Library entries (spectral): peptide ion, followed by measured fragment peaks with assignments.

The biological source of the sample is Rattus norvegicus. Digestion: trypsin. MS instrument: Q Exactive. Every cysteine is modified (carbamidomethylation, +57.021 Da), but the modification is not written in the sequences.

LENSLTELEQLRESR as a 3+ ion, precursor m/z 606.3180
129.065	6	?
130.086	2	?
132.889	2	?
136.075	5	?
143.118	7	?
147.112	3	?
171.112	3	?
173.128	2	int. SL-CO
175.119	5	y1
197.128	3	?
200.139	2	?
201.124	2	int. SL
202.083	2	int. NS
215.139	30	a2
219.113	5	?
226.082	2	?
228.135	3	?
240.098	3	?
243.134	19	b2
262.152	10	y2
267.116	3	?
274.121	2	?
292.133	3	?
295.108	2	?
313.114	3	?
330.141	3	?
359.240	2	?
398.204	3	?
415.231	2	?
426.199	2	b4-H2O
443.222	3	?
478.758	3	?
488.284	3	?
556.311	2	?
559.319	4	?
648.313	2	?
673.363	12	?
723.383	2	?
735.883	2	?
770.371	3	?
786.444	3	?
865.410	2	?
873.475	2	?
900.454	4	?
956.514	2	?
1013.536	3	y8-NH3
1058.546	4	?
1225.627	2	?
1242.645	3	y10-H2O
1260.653	45	y10
1313.660	2	?
1373.737	22	y11
1442.761	4	y12-H2O
1460.767	31	y12
1523.731	3	?
1545.344	9	?
1556.799	23	y13-H2O
1574.809	100	y13
1657.808	2	?
1668.817	2	?
1685.847	16	y14-H2O
1703.855	33	y14
1714.819	7	?
1738.904	9	?
Probability: 99%

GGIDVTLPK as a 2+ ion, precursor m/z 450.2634
70.066	8	imm(P)
72.081	5	imm(V)
84.081	4	imm(K-NH3)
86.097	100	imm(L/I)
96.889	1	?
101.071	2	?
102.644	1	?
105.597	1	?
110.072	2	?
115.050	3	b2
120.081	4	?
129.102	13	y1-H2O
143.117	6	int. GI-CO
147.113	7	y1
167.171	1	?
171.113	2	int. GI
173.128	1	int. VT-CO
175.119	2	?
176.368	1	?
187.144	5	int. TL-CO
197.128	2	int. TL-H2O
200.139	2	a3
201.123	3	int. VT
215.139	2	int. TL
222.936	1	?
226.156	4	y2-H2O
228.134	5	b3
229.117	5	int. ID
236.190	4	?
242.186	2	?
244.166	44	y2
286.142	1	?
298.139	7	int. DVT-H2O
316.151	8	int. DVT
343.159	3	b4
357.249	5	y3
359.454	1	?
397.211	2	?
399.170	2	?
411.224	3	?
444.277	2	?
458.295	5	y4
557.364	8	y5
629.397	2	?
672.393	31	y6
685.426	2	?
785.464	2	y7
900.495	4	?
Probability: 99%

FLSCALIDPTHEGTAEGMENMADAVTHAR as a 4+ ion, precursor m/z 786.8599
228.098	26	?
232.075	7	int. CA
233.165	79	a2
244.092	6	int. EN
246.156	10	y2
248.069	13	int. SC
261.159	34	b2
319.106	37	int. SCA
329.193	7	?
340.165	7	?
345.157	10	int. CAL
348.193	7	b3
383.216	11	y3
432.193	27	int. LSCA
484.261	39	y4
545.274	6	?
579.261	7	b5
583.331	24	y5
610.822	6	?
654.369	42	y6
692.352	9	b6
694.303	6	?
716.388	6	?
740.345	9	?
742.524	25	?
769.393	74	y7
808.425	11	?
840.431	100	y8
852.531	26	?
880.397	9	?
896.011	15	?
911.492	14	?
937.425	7	?
971.469	22	y9
988.513	13	?
995.408	13	?
1012.571	9	?
1080.488	7	?
1085.513	42	y10
1095.480	7	?
1104.982	6	?
1108.480	5	?
1140.460	7	?
1162.503	5	?
1197.530	7	y11-NH3
1214.562	27	y11
1255.497	7	?
1262.645	9	?
1369.537	6	?
1471.641	7	?
1512.320	6	?
1627.769	8	?
1996.985	7	?
2026.869	11	y19
2146.121	18	?
2157.943	8	?
2224.953	60	y21
2340.003	29	y22
2453.079	24	y23
2529.866	7	?
2567.193	16	?
2638.195	9	?
2991.836	8	?
3140.474	12	?
Probability: 99%

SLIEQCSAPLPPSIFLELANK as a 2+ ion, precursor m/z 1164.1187
173.129	7	a2
175.119	3	?
201.123	14	b2
215.138	3	int. IE-CO
240.097	5	int. EQ-H2O
243.133	11	int. IE
258.108	5	int. EQ
260.196	2	?
261.157	4	y2
282.146	3	int. PPS
289.097	4	int. QC
296.196	2	b3-H2O
314.207	9	b3
319.107	3	int. CSA
332.194	4	y3
341.182	3	?
358.135	3	?
359.103	2	?
371.192	8	int. IEQ
377.218	4	?
378.141	4	?
395.229	10	int. LPPS
400.128	3	int. EQC-H2O
418.138	3	int. EQC
425.241	3	b4-H2O
429.160	3	?
430.143	3	?
443.251	6	b4
445.277	5	y4
454.266	3	?
457.206	4	?
503.287	2	int. IFLE
542.296	9	int. PPSIF
558.202	3	?
571.312	4	b5
574.317	6	y5
655.386	10	?
687.400	6	y6
731.339	4	b6
752.431	4	?
784.425	17	?
834.476	11	y7
837.509	3	?
871.398	3	b8-H2O
897.512	10	?
968.556	11	?
992.529	3	?
994.566	6	?
1082.579	5	?
1099.552	4	b10
1107.645	6	?
1121.572	18	?
1131.632	8	y10
1147.550	17	?
1178.677	4	?
1210.684	15	y11-H2O
1228.693	100	y11
1421.812	3	y13-NH3
1438.828	70	y13
1509.857	12	y14
1596.887	12	y15
1756.922	9	y16
1820.893	3	?
1842.557	4	?
Probability: 99%

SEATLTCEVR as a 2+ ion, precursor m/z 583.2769
84.045	61	imm(E-H2O)
86.097	93	imm(L/I)
87.056	20	?
101.071	18	?
102.055	23	imm(E)
110.072	19	?
120.081	16	?
125.700	13	?
129.102	43	?
129.997	22	?
136.076	24	?
137.565	11	?
147.113	27	?
154.050	13	?
171.077	16	?
173.092	11	int. AT
175.119	40	y1
189.087	81	a2
199.071	18	b2-H2O
217.082	99	b2
226.083	19	?
238.241	49	?
244.092	16	?
246.155	22	?
270.105	13	b3-H2O
274.185	12	y2
288.119	21	b3
288.707	47	?
340.126	21	?
391.194	23	?
466.237	16	y8-H2O(2+)
490.260	32	?
563.259	27	y4
566.257	20	?
600.305	14	?
634.320	20	?
662.310	97	?
664.305	98	y5
777.385	85	y6
809.371	23	?
878.435	63	y7
923.416	18	?
949.470	100	y8
1165.639	34	?
1173.397	14	?
Probability: 99%